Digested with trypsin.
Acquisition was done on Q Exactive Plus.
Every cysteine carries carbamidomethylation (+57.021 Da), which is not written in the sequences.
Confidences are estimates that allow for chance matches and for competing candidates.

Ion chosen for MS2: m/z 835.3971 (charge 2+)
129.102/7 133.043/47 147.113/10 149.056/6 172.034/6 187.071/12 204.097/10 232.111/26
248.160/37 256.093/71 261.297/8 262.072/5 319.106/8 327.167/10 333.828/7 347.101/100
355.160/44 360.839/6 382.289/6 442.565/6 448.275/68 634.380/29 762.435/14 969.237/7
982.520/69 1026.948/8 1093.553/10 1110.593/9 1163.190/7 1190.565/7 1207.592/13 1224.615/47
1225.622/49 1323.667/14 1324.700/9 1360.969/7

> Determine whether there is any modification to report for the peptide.
The answer is no.

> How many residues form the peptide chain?
The peptide is 15 residues long.

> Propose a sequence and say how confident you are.
DACVNQGYQSVSLTK
Confidence: almost certain, 99%

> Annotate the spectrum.
mz,ion
129.10,y1-H2O
133.04,imm. C(cam)
147.11,y1
187.07,b2
248.16,y2
319.11,a3
347.10,b3
448.28,y4
634.38,y6
762.44,y7
982.52,y9
1093.55,y10-NH3
1207.59,y11-NH3
1224.62,y11
1225.62,y11 iso1

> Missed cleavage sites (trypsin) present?
None were missed.